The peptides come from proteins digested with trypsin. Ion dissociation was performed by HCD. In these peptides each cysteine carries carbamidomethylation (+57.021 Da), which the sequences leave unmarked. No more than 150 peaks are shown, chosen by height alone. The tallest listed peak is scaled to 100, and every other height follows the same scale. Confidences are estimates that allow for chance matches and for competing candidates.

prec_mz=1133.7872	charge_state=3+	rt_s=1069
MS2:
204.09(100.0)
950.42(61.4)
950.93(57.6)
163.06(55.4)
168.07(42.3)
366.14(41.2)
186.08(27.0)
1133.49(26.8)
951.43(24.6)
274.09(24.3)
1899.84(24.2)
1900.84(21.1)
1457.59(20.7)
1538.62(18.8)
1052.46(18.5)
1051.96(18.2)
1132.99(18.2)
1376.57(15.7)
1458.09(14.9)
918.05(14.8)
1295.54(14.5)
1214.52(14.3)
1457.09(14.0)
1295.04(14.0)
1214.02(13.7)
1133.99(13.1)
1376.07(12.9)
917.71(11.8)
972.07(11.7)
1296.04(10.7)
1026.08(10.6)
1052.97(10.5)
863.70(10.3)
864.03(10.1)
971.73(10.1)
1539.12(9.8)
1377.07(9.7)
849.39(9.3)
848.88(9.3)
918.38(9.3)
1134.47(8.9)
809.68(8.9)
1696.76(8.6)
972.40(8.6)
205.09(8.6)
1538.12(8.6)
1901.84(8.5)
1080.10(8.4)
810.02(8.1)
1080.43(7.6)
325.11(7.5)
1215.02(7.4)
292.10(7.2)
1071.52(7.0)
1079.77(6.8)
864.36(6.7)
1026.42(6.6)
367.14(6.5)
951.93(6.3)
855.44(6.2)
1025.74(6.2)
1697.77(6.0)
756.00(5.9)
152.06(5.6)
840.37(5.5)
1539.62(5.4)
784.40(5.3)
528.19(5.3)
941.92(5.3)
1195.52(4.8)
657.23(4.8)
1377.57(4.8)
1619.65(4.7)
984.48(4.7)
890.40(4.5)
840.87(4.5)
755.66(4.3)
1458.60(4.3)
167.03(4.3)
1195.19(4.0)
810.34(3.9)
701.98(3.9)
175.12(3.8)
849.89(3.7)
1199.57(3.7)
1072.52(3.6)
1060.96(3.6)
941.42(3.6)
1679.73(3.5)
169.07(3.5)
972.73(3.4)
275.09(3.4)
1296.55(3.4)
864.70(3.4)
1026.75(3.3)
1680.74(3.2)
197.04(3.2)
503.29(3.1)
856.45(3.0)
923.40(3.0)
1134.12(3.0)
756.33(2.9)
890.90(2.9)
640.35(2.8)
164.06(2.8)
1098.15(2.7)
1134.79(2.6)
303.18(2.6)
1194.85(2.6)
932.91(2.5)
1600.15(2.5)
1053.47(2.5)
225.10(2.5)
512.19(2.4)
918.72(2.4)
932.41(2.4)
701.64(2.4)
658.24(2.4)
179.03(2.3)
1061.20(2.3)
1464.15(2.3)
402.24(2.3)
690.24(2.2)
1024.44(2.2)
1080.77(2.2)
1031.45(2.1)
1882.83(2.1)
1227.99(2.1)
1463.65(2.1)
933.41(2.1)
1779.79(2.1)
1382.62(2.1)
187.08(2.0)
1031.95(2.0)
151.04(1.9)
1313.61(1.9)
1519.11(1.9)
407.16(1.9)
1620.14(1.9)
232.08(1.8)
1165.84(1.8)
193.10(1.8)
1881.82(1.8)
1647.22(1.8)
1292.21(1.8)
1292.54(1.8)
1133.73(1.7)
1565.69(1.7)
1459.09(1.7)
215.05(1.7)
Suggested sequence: GYYNQSEGGSHTIQR carrying about 1703 Da of N-glycan of unsettled composition (strong)
Observed mass: 3398.340 Da
Annotated peaks: 175.12 is y1; 303.18 is y2; 855.44 is y8; 984.48 is y9; 1071.52 is y10; 1199.57 is y11; 1313.61 is y12; 193.10 is a2; 168.07 is HexNAc-2H2O; 186.08 is HexNAc-H2O; 204.09 is HexNAc; 366.14 is HexHexNAc; 528.19 is Hex2HexNAc; 701.64 is Y2(3+); 755.66 is Y3(3+); 809.68 is Y4(3+); 848.88 is Y0(2+); 863.70 is Y5(3+); 950.42 is Y1(2+); 1051.96 is Y2(2+); 1214.02 is Y4(2+); 1295.04 is Y5(2+); 1696.76 is Y0; 1899.84 is Y1; 225.10 is SH internal; 169.07 is HexNAc-2H2O 13C; 187.08 is HexNAc-H2O 13C; 205.09 is HexNAc 13C; 367.14 is HexHexNAc 13C; 701.98 is Y2(3+) 13C; 756.00 is Y3(3+) 13C; 756.33 is Y3(3+) 13C2; 810.02 is Y4(3+) 13C; 810.34 is Y4(3+) 13C2; 849.39 is Y0(2+) 13C; 849.89 is Y0(2+) 13C2; 856.45 is y8 13C; 864.03 is Y5(3+) 13C; 864.36 is Y5(3+) 13C2; 864.70 is Y5(3+) 13C3; 950.93 is Y1(2+) 13C; 951.43 is Y1(2+) 13C2; 951.93 is Y1(2+) 13C3; 1052.46 is Y2(2+) 13C; 1052.97 is Y2(2+) 13C2; 1053.47 is Y2(2+) 13C3; 1072.52 is y10 13C; 1214.52 is Y4(2+) 13C; 1215.02 is Y4(2+) 13C2; 1295.54 is Y5(2+) 13C; 1296.04 is Y5(2+) 13C2; 1296.55 is Y5(2+) 13C3; 1697.77 is Y0 13C; 1900.84 is Y1 13C; 1901.84 is Y1 13C2